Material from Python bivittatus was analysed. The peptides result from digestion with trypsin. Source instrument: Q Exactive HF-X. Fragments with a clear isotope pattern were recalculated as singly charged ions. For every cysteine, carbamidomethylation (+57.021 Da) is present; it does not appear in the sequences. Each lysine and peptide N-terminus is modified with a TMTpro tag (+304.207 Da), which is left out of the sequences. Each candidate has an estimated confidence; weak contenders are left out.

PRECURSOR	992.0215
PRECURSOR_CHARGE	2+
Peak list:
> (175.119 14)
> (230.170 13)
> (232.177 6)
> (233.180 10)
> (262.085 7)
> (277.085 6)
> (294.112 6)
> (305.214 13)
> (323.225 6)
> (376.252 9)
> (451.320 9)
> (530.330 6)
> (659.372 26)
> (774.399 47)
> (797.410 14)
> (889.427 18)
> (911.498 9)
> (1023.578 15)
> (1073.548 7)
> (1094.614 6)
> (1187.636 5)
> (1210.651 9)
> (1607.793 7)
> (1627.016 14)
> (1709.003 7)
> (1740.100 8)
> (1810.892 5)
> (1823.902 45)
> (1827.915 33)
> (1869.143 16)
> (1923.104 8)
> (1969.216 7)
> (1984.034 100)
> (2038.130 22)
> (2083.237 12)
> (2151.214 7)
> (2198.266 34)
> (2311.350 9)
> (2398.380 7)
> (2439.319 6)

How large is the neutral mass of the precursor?
1982.028 Da, which is the difference m/z − 1.00728 multiplied by 2.

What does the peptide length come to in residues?
15 amino acid residues.

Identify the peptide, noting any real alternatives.
AGSYNIIAN[+0.9840]DEEILR
Confidence: confident
Other possibilities: nothing close

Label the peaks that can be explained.
774.399 [y6], 659.372 [y5], 889.427 [y7], 1023.578 [b7], 797.410 [b5], 175.119 [y1], 305.214 [intact tag], 376.252 [b1], 1073.548 [y9], 1607.793 [y14], 1094.614 [b8], 530.330 [y4]